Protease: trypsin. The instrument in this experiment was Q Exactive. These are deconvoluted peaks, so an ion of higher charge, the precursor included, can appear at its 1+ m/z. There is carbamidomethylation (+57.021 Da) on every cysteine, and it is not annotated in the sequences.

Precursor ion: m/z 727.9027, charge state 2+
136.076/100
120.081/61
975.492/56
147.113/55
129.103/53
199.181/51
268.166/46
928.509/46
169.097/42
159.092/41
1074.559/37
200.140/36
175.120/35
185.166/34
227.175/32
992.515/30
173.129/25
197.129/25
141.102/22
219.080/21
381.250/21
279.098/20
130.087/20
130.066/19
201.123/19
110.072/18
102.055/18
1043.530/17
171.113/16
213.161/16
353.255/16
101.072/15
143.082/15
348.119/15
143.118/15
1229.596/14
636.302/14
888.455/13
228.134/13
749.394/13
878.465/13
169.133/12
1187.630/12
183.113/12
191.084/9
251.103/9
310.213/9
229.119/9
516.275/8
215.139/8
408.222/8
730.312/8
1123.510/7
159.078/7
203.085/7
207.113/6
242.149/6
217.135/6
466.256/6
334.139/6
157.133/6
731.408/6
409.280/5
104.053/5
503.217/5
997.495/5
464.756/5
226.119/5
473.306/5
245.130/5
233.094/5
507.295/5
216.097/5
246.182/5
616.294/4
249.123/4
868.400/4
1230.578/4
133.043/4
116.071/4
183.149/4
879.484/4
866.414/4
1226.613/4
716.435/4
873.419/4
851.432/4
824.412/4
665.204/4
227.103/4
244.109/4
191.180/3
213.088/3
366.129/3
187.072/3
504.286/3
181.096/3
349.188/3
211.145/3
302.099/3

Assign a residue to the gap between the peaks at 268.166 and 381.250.
Taking the difference yields 113.084, in agreement with leucine or isoleucine (L/I), residue mass 113.084.

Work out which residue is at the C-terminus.
K, lysine.

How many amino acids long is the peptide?
14 residues in total.

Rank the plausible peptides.
APVIVSGGWDNLVK (firm)

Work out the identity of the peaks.
y1-H2O (129.103), y1-NH3 (130.087), a2 (141.102), y1 (147.113), immonium W (159.092), b2 (169.097), y2 (246.182), b3 (268.166), PVI internal (310.213), a4 (353.255), b4 (381.250), PVIV internal (409.280), y4 (473.306), y8 (888.455), y9 (975.492), y10 (1074.559)

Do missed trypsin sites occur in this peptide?
Zero missed sites.

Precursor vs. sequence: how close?
The theoretical m/z is 727.9037, which gives an error of -1.4 ppm.

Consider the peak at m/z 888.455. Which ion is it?
The peak at m/z 888.455 belongs to y8, i.e. the last 8 residues (GGWDNLVK), charge 1+.

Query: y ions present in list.
y1, y2, y4, y8, y9 and y10.